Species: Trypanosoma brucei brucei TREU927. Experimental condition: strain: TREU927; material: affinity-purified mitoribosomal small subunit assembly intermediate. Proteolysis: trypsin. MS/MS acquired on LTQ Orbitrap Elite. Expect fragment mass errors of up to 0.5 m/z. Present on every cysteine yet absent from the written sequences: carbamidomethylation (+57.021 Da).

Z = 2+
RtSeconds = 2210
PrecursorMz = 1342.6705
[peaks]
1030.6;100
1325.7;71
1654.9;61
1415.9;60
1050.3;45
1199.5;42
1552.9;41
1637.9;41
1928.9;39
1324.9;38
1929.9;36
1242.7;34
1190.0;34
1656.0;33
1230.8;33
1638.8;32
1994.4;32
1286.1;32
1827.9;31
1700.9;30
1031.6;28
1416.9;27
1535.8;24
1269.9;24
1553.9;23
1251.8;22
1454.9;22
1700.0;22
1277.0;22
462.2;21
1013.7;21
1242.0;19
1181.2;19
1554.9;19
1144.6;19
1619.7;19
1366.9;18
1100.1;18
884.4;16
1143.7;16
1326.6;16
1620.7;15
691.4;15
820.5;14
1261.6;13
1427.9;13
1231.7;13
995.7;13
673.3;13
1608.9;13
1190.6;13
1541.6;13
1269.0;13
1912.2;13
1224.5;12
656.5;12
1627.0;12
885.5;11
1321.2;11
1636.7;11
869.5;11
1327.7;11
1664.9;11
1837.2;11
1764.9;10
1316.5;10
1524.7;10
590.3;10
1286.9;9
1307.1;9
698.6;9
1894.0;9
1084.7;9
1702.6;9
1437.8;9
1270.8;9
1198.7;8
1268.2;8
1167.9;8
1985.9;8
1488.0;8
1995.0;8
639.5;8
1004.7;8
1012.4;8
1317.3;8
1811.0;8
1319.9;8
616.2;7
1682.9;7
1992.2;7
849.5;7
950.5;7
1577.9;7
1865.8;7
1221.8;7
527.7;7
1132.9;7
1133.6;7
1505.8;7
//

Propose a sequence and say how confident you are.
NSSPTVAVTQFHGQSLPLETGASGGNK [very strong]

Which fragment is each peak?
462.2 -> y5; 590.3 -> y7; 691.4 -> y8; 820.5 -> y9; 1030.6 -> y11; 1143.7 -> y12; 1230.8 -> y13; 616.2 -> y13(2+); 1415.9 -> y15; 1552.9 -> y16; 1700.0 -> y17; 1827.9 -> y18; 1928.9 -> y19; 1050.3 -> y21(2+); 1198.7 -> y24(2+); 1132.9 -> b11; 1454.9 -> b14; 1654.9 -> b16; 1012.4 -> y11-H2O; 1013.7 -> y11-NH3; 1682.9 -> y17-NH3; 1811.0 -> y18-NH3; 639.5 -> b7-H2O; 1251.8 -> b12-H2O; 1437.8 -> b14-NH3; 1637.9 -> b16-NH3; 1269.9 -> b12 or b26(2+); 1031.6 -> y11 isotope; 1231.7 -> y13 isotope; 1416.9 -> y15 isotope; 1553.9 -> y16 isotope; 1638.8 -> b16-NH3 isotope; 1656.0 -> b16 isotope; 1929.9 -> y19 isotope